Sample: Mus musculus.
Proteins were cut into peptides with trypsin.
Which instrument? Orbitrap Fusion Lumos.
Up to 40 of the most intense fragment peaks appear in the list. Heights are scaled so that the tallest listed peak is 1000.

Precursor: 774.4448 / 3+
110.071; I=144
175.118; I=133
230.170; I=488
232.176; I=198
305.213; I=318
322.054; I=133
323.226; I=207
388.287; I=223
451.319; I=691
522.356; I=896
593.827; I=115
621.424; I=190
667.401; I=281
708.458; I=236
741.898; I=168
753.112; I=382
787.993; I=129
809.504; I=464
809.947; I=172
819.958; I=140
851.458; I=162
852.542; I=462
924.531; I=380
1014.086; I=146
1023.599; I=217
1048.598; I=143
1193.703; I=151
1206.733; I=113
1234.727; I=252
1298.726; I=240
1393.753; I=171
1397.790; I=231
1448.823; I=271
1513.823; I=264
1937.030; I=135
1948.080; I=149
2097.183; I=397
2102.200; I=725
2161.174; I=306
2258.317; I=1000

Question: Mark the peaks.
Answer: y2 at 522.356 | y1 at 451.319 | y5 at 809.504 | b2 at 852.542 | precursor-CH4SO^3 at 753.112 | y6 at 924.531 | tag ion at 305.213 | b8-CH4SO at 1448.823 | b6-CH4SO at 1234.727 | b6 at 1298.726 | y4 at 708.458 | b7 at 1397.790 | y7 at 1023.599 | y3 at 621.424 | y9 at 1193.703

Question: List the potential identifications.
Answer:
1) (tmtpro)-K(tmtpro)DM(ox)EGLVDTSVAK(tmtpro)	secure, 99%

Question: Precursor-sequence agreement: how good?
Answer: The calculated m/z comes out at 774.4449, for an error of -0.2 ppm.

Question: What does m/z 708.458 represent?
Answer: Peak m/z 708.458 -> y4: the last 4 residues (SVAK), charge 1+.

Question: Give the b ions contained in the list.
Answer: b2, b6 and b7.

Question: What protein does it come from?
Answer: Isoform E of Tuberin (Tsc2, Q61037-6), residues 1669 to 1681 (shared; other genes: 4).